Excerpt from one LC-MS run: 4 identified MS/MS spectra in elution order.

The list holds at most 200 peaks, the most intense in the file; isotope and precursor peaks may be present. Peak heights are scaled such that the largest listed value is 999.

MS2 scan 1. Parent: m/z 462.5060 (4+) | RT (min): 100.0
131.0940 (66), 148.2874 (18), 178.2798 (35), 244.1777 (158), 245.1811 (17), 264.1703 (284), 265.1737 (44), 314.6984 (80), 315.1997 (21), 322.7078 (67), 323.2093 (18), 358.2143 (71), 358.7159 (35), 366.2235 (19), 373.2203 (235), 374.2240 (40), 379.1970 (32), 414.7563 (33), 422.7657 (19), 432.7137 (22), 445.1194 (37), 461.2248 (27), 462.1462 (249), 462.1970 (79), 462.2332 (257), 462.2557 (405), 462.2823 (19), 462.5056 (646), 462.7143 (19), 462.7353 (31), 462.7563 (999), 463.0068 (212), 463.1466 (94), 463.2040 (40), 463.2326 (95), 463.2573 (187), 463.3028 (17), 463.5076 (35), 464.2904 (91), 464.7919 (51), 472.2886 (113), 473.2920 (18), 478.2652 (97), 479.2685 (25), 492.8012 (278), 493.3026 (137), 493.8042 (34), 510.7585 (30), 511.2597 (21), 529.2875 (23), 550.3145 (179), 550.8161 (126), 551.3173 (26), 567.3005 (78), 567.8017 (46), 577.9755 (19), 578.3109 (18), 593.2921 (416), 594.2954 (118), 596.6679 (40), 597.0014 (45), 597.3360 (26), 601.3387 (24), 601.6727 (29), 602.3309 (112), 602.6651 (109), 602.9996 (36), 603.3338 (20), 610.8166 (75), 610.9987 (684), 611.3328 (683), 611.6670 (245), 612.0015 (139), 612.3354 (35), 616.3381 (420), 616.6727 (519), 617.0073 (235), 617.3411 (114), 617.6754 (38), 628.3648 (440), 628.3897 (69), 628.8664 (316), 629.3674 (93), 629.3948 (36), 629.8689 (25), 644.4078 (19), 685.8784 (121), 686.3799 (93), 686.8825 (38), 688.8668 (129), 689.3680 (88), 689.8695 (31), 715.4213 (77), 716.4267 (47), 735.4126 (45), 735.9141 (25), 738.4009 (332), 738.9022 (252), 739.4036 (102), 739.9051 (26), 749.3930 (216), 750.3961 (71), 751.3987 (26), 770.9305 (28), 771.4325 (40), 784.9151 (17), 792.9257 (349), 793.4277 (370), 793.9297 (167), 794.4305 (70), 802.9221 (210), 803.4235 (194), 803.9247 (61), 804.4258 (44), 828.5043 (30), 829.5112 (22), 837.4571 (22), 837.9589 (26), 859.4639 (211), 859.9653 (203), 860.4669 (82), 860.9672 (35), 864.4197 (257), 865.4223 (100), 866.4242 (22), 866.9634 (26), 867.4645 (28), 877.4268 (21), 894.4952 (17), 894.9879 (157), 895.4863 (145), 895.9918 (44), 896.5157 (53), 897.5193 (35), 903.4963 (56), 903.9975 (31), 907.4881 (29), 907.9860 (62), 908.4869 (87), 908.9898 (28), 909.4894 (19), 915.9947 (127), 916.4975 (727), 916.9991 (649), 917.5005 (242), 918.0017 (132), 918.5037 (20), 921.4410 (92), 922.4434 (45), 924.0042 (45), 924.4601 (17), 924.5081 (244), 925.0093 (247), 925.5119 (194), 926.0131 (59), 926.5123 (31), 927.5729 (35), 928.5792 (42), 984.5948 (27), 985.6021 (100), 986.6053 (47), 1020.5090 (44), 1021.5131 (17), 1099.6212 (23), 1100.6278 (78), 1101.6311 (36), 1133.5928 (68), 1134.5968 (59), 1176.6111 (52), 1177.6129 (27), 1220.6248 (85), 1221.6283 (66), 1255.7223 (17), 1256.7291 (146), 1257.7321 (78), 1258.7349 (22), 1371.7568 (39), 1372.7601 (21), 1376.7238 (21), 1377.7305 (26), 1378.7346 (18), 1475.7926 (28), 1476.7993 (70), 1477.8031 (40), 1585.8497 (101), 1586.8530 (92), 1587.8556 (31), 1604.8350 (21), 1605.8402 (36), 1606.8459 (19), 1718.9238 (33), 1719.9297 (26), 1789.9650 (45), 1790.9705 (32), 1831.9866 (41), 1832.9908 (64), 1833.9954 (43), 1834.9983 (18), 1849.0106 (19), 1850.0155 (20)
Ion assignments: 131.0940 -> z1; 244.1777 -> z2; 245.1811 -> z2 iso1; 264.1703 -> c2; 265.1737 -> c2 iso1; 314.6984 -> z5^2; 315.1997 -> z5^2 iso1; 358.2143 -> z6^2; 358.7159 -> z6^2 iso1; 373.2203 -> z3; 374.2240 -> z3 iso1; 379.1970 -> c3; 414.7563 -> z7^2; 432.7137 -> c7^2; 462.5056 -> parent^4; 462.7563 -> parent^4 iso1; 463.0068 -> parent^4 iso2; 464.2904 -> z8^2; 464.7919 -> z8^2 iso1; 472.2886 -> z4; 473.2920 -> z4 iso1; 478.2652 -> c4; 479.2685 -> c4 iso1; 492.8012 -> z9^2; 493.3026 -> z9^2 iso1; 493.8042 -> z9^2 iso2; 510.7585 -> c9^2; 511.2597 -> c9^2 iso1; 550.3145 -> z10^2; 550.8161 -> z10^2 iso1; 551.3173 -> z10^2 iso2; 567.3005 -> c10^2; 567.8017 -> c10^2 iso1; 577.9755 -> z15^3; 578.3109 -> z15^3 iso1; 593.2921 -> c5; 594.2954 -> c5 iso1; 616.3381 -> parent^3; 616.6727 -> parent^3 iso1; 617.0073 -> parent^3 iso2; 617.3411 -> parent^3 iso3; 628.3648 -> z11^2; 628.3897 -> z5; 628.8664 -> z11^2 iso1; 629.3674 -> z11^2 iso2; 629.3948 -> z5+H; 629.8689 -> z11^2 iso3; 644.4078 -> y5; 685.8784 -> z12^2; 686.3799 -> z12^2 iso1; 686.8825 -> z12^2 iso2; 688.8668 -> c12^2; 689.3680 -> c12^2 iso1; 689.8695 -> c12^2 iso2; 715.4213 -> z6; 716.4267 -> z6+H; 735.4126 -> z13^2; 735.9141 -> z13^2 iso1; 738.4009 -> c13^2; 738.9022 -> c13^2 iso1; 739.4036 -> c13^2 iso2; 739.9051 -> c13^2 iso3; 749.3930 -> c6; 750.3961 -> c6 iso1; 751.3987 -> c6 iso2; 792.9257 -> z14^2; 793.4277 -> z14^2 iso1; 793.9297 -> z14^2 iso2; 794.4305 -> z14^2 iso3; 802.9221 -> c14^2; 803.4235 -> c14^2 iso1; 803.9247 -> c14^2 iso2; 804.4258 -> c14^2 iso3; 828.5043 -> z7; 829.5112 -> z7+H; 859.4639 -> c15^2; 859.9653 -> c15^2 iso1; 860.4669 -> c15^2 iso2; 860.9672 -> c15^2 iso3; 864.4197 -> c7; 865.4223 -> c7 iso1; 866.4242 -> c7 iso2; 924.0042 -> parent^2; 927.5729 -> z8; 928.5792 -> z8+H; 984.5948 -> z9; 985.6021 -> z9+H; 986.6053 -> z9+H iso1; 1020.5090 -> c9; 1021.5131 -> c9 iso1; 1099.6212 -> z10; 1100.6278 -> z10+H; 1101.6311 -> z10+H iso1; 1133.5928 -> c10; 1134.5968 -> c10 iso1; 1220.6248 -> c11; 1221.6283 -> c11 iso1; 1255.7223 -> z11; 1256.7291 -> z11+H; 1257.7321 -> z11+H iso1; 1258.7349 -> z11+H iso2; 1371.7568 -> z12+H; 1372.7601 -> z12+H iso1; 1376.7238 -> c12; 1377.7305 -> c12 iso1; 1378.7346 -> c12 iso2; 1475.7926 -> c13; 1585.8497 -> z14+H; 1586.8530 -> z14+H iso1; 1587.8556 -> z14+H iso2; 1604.8350 -> c14; 1605.8402 -> c14 iso1; 1606.8459 -> c14 iso2
Possible identities:
1. VFDVDRDGVLSRVELK	0.99
Modifications: none; Elemental formula: C81H135N23O26; Theoretical neutral mass: 1845.9949 Da; Share of listed intensity explained: 60%; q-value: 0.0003; Protein match: Ubiquitin carboxyl-terminal hydrolase 32 (Usp32, F8VPZ3)

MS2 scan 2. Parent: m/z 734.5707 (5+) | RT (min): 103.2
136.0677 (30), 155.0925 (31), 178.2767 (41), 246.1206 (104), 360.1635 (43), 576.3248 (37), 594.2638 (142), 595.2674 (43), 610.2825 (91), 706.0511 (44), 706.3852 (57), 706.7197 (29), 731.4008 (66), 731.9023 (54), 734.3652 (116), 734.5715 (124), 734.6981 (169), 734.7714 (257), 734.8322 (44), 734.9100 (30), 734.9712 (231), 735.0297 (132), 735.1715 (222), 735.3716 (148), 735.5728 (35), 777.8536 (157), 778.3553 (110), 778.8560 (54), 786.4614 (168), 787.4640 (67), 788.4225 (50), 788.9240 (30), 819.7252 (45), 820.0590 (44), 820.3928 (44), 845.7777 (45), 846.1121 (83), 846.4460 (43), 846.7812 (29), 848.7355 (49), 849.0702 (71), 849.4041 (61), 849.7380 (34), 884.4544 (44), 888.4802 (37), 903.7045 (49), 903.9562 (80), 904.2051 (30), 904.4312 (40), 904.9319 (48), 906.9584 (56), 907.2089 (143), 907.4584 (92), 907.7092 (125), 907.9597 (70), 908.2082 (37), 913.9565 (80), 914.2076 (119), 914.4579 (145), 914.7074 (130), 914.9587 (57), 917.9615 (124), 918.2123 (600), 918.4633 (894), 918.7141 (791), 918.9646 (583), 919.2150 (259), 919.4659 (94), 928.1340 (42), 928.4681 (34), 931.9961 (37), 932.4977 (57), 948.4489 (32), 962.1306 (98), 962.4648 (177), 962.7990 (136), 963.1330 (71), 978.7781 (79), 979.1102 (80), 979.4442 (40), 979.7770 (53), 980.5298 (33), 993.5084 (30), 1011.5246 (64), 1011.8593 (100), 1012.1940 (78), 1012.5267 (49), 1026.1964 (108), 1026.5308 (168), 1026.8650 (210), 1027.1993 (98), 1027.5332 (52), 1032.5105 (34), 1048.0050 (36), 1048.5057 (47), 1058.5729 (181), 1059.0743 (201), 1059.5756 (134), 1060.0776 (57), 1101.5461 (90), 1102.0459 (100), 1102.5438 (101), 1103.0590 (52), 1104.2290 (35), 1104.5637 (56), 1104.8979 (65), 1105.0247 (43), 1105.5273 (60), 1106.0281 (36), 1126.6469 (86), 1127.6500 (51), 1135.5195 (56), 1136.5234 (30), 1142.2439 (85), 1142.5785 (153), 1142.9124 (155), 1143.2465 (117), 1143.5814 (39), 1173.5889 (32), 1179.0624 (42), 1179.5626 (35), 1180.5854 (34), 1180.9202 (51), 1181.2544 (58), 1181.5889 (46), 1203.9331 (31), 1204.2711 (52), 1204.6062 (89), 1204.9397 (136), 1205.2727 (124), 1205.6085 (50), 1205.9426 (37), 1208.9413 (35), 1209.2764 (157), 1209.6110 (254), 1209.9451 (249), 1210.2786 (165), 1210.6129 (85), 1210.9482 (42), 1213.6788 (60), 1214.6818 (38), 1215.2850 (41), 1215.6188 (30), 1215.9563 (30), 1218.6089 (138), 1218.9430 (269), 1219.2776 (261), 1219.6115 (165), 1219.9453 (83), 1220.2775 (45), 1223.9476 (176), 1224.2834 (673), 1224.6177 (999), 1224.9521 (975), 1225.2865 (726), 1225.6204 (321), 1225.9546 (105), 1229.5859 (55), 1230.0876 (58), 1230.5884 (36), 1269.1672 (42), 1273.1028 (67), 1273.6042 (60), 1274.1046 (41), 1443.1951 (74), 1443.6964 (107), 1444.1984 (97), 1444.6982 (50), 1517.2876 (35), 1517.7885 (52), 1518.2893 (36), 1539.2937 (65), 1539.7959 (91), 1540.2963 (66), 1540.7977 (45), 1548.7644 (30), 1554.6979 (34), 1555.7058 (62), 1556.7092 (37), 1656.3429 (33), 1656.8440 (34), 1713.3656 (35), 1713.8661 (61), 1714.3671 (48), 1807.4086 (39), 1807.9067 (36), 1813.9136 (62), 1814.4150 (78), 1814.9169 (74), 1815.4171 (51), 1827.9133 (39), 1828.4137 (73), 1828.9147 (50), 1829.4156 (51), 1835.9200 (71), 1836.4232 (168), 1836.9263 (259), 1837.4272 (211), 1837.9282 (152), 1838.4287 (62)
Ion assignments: 155.0925 -> c1; 246.1206 -> z2; 360.1635 -> z3; 576.3248 -> c6; 594.2638 -> z5; 595.2674 -> z5+H; 610.2825 -> y5; 706.0511 -> c20^3; 706.3852 -> c20^3 iso1; 706.7197 -> c20^3 iso2; 731.4008 -> c14^2; 731.9023 -> c14^2 iso1; 734.5715 -> parent^5; 734.7714 -> parent^5 iso1; 734.9712 -> parent^5 iso2; 735.1715 -> parent^5 iso3; 777.8536 -> z13^2; 778.3553 -> z13^2 iso1; 778.8560 -> z13^2 iso2; 786.4614 -> c8; 787.4640 -> c8 iso1; 788.4225 -> c15^2; 788.9240 -> c15^2 iso1; 819.7252 -> z21^3; 820.0590 -> z21^3 iso1; 820.3928 -> z21^3 iso2; 845.7777 -> c23^3; 846.1121 -> c23^3 iso1; 846.4460 -> c23^3 iso2; 846.7812 -> c23^3 iso3; 848.7355 -> z22^3; 849.0702 -> z22^3 iso1; 849.4041 -> z22^3 iso2; 849.7380 -> z22^3 iso3; 888.4802 -> c17^2; 917.9615 -> parent^4; 931.9961 -> c18^2; 932.4977 -> c18^2 iso1; 962.1306 -> z25^3; 962.4648 -> z25^3 iso1; 962.7990 -> z25^3 iso2; 963.1330 -> z25^3 iso3; 1026.1964 -> c28^3; 1026.5308 -> c28^3 iso1; 1026.8650 -> c28^3 iso2; 1027.1993 -> c28^3 iso3; 1048.0050 -> z18^2; 1048.5057 -> z18^2 iso1; 1058.5729 -> c20^2; 1059.0743 -> c20^2 iso1; 1059.5756 -> c20^2 iso2; 1060.0776 -> c20^2 iso3; 1104.2290 -> c30^3; 1104.5637 -> c30^3 iso1; 1104.8979 -> c30^3 iso2; 1105.0247 -> z19^2; 1105.5273 -> z19^2 iso1; 1106.0281 -> z19^2 iso2; 1126.6469 -> c11; 1127.6500 -> c11 iso1; 1135.5195 -> z10; 1136.5234 -> z10+H; 1142.2439 -> c31^3; 1142.5785 -> c31^3 iso1; 1142.9124 -> c31^3 iso2; 1143.2465 -> c31^3 iso3; 1180.5854 -> c32^3; 1180.9202 -> c32^3 iso1; 1181.2544 -> c32^3 iso2; 1181.5889 -> c32^3 iso3; 1554.6979 -> z13; 1555.7058 -> z13+H; 1556.7092 -> z13+H iso1
Possible identities:
1. HAGPPVLPRPSSTFNTVSRPQYQDMVPVAYNDK	0.90
Modifications: none; Elemental formula: C163H250N46O49S; Theoretical neutral mass: 3667.8205 Da; Share of listed intensity explained: 28%; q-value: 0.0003; Protein match: E3 ubiquitin-protein ligase HECW2 (Hecw2, Q6I6G8)

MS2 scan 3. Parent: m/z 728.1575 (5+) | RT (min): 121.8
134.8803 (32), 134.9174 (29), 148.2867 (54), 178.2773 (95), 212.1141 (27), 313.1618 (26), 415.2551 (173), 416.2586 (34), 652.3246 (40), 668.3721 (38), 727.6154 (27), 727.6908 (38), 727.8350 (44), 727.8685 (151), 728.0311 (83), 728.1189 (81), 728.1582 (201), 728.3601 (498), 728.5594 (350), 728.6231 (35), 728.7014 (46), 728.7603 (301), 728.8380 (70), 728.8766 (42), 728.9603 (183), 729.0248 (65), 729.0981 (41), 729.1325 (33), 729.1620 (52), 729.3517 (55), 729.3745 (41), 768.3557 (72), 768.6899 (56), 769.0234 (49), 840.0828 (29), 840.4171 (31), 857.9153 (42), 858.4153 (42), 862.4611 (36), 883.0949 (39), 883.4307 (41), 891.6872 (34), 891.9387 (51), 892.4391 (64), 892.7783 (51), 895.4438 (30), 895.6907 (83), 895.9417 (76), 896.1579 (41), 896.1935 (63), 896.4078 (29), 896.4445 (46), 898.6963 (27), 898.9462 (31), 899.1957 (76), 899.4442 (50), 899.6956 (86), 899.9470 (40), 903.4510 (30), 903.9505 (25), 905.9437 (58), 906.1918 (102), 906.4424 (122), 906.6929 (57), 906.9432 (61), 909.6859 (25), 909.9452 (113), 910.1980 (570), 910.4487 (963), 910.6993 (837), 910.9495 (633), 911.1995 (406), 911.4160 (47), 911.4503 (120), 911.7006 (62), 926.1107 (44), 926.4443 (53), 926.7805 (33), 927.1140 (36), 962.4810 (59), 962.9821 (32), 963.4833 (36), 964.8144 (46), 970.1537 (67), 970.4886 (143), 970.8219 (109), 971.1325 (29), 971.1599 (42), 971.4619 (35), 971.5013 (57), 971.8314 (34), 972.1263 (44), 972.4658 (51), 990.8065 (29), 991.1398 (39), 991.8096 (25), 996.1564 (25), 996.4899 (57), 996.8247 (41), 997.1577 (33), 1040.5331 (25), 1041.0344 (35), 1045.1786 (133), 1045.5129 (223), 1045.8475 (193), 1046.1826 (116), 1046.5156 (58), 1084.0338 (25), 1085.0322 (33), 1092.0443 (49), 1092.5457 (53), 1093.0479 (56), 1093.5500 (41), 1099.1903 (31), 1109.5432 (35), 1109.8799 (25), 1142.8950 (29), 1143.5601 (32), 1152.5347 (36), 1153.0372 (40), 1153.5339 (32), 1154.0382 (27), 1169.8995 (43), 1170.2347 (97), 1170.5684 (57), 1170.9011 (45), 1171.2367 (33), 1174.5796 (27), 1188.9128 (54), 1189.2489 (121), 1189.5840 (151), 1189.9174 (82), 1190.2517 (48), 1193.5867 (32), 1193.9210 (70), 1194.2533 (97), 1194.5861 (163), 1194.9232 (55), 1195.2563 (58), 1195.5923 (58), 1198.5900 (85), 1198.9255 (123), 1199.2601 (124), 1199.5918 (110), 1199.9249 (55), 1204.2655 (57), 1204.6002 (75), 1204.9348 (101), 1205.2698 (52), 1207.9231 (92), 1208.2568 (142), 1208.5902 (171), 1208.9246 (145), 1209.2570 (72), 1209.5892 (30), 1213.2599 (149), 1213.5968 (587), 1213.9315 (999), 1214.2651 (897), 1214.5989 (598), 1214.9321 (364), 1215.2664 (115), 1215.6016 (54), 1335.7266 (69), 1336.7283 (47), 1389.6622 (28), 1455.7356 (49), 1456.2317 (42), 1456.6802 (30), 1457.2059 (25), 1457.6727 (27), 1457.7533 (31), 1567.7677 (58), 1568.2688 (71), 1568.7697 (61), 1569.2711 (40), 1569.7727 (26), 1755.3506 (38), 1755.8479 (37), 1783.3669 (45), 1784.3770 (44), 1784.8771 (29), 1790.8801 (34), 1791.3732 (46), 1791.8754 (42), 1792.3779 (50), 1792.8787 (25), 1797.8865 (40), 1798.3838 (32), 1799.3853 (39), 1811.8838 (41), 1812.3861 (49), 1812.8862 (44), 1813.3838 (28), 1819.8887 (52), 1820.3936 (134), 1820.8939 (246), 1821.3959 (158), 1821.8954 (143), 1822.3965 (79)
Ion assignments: 212.1141 -> c2; 313.1618 -> c3; 652.3246 -> z5; 668.3721 -> c6; 728.1582 -> parent^5; 728.3601 -> parent^5 iso1; 728.5594 -> parent^5 iso2; 728.7603 -> parent^5 iso3; 768.3557 -> z19^3; 768.6899 -> z19^3 iso1; 769.0234 -> z19^3 iso2; 840.0828 -> c22^3; 840.4171 -> c22^3 iso1; 857.9153 -> z14^2; 858.4153 -> z14^2 iso1; 862.4611 -> z7; 883.0949 -> c23^3; 883.4307 -> c23^3 iso1; 909.9452 -> parent^4; 926.1107 -> c24^3; 926.4443 -> c24^3 iso1; 926.7805 -> c24^3 iso2; 927.1140 -> c24^3 iso3; 962.4810 -> c17^2; 962.9821 -> c17^2 iso1; 963.4833 -> c17^2 iso2; 990.8065 -> z25^3; 991.1398 -> z25^3 iso1; 996.1564 -> c26^3; 996.4899 -> c26^3 iso1; 996.8247 -> c26^3 iso2; 997.1577 -> c26^3 iso3; 1040.5331 -> c18^2; 1041.0344 -> c18^2 iso1; 1045.1786 -> c27^3; 1045.5129 -> c27^3 iso1; 1045.8475 -> c27^3 iso2; 1046.1826 -> c27^3 iso3; 1142.8950 -> z29^3; 1169.8995 -> c30^3; 1170.2347 -> c30^3 iso1; 1170.5684 -> c30^3 iso2; 1170.9011 -> c30^3 iso3; 1335.7266 -> c12; 1336.7283 -> c12 iso1
Possible identities:
1. GHTEIIVPQLTESYNSHRDPPEEEIPFC(cam)TLK	0.90
Modifications: carbamidomethylation on C28; Elemental formula: C160H246N42O53S; Theoretical neutral mass: 3635.7566 Da; Share of listed intensity explained: 19%; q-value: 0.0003; Protein match: Ubiquitin-like modifier-activating enzyme 6 (Uba6, Q8C7R4)

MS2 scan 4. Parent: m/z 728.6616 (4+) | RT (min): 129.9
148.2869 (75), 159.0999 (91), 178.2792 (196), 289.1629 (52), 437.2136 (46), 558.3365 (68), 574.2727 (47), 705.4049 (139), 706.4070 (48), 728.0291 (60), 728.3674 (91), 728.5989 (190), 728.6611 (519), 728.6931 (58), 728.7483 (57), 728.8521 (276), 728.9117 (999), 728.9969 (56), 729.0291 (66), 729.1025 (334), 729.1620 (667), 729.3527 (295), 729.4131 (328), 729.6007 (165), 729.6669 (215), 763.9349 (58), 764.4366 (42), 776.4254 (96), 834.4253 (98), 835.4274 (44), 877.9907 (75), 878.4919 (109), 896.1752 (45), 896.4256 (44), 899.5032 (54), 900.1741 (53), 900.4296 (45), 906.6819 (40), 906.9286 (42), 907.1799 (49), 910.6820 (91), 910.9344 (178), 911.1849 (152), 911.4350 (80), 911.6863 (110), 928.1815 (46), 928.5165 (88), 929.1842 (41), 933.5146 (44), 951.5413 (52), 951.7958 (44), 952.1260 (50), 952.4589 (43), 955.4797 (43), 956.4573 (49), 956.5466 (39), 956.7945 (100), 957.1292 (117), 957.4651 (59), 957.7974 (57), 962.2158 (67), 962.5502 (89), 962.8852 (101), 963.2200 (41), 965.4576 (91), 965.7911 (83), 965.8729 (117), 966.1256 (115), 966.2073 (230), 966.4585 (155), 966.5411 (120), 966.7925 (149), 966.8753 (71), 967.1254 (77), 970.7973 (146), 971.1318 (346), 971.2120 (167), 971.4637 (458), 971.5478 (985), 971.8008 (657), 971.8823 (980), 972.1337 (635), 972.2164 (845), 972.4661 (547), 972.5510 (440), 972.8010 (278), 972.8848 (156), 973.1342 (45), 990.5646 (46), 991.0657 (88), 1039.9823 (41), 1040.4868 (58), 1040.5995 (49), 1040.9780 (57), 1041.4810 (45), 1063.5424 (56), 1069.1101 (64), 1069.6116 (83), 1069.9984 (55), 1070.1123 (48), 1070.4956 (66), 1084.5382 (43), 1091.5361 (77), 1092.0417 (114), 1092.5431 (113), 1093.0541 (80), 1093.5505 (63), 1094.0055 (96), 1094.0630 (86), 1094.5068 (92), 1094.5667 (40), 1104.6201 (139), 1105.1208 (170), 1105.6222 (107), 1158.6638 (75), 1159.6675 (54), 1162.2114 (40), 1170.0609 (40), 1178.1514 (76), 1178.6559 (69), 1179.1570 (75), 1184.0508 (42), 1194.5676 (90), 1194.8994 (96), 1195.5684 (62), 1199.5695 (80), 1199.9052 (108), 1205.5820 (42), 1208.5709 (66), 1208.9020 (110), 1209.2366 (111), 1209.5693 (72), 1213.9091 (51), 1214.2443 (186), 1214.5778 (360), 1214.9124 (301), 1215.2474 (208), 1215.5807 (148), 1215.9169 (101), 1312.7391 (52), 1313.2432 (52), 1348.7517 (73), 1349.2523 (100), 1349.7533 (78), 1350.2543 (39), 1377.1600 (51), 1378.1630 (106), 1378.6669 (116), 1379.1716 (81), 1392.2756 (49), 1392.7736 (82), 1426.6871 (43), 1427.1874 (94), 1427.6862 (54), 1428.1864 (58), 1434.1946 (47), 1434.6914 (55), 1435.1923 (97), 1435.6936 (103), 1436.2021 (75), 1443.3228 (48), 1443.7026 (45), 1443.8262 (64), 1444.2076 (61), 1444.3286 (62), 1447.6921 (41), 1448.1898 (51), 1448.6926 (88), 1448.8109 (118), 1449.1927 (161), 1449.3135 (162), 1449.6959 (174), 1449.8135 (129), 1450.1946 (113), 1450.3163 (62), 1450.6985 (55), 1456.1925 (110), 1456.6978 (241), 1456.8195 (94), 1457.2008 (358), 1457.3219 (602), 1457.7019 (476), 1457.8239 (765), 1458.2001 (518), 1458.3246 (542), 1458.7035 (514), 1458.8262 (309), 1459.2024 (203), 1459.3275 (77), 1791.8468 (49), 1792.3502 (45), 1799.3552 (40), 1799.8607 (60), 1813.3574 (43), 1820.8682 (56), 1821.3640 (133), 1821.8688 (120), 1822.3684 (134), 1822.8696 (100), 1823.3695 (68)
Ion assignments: 289.1629 -> z3; 558.3365 -> z6; 705.4049 -> z7; 706.4070 -> z7 iso1; 728.6611 -> parent^4; 763.9349 -> c14^2; 764.4366 -> c14^2 iso1; 776.4254 -> c7; 877.9907 -> c16^2; 878.4919 -> c16^2 iso1; 928.1815 -> c26^3; 928.5165 -> c26^3 iso1; 933.5146 -> z9; 971.2120 -> parent^3; 990.5646 -> c18^2; 991.0657 -> z19^2; 1069.1101 -> z20^2; 1069.6116 -> z20^2 iso1; 1070.1123 -> z20^2 iso2; 1104.6201 -> c20^2; 1105.1208 -> c20^2 iso1; 1105.6222 -> c20^2 iso2; 1158.6638 -> z11; 1159.6675 -> z11+H; 1178.1514 -> c21^2; 1178.6559 -> c21^2 iso1; 1179.1570 -> c21^2 iso2; 1312.7391 -> c24^2; 1313.2432 -> c24^2 iso1
Possible identities:
1. ISSLDSRRPSSPLIDIKPVEFGVLSAK	0.90
Modifications: none; Elemental formula: C130H219N35O40; Theoretical neutral mass: 2910.6179 Da; Share of listed intensity explained: 9%; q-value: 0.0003; Protein match: Synaptotagmin-17 (Syt17, Q920M7)

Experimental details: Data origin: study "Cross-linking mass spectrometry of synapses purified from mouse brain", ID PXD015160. This sample is of Mus musculus origin. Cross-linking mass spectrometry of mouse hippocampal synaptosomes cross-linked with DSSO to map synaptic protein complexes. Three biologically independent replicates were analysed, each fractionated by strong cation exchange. Sample conditions: material: hippocampal synaptosomes; treatment: DSSO cross-linking. The sample was digested using trypsin. Measured on LTQ Orbitrap (ETD).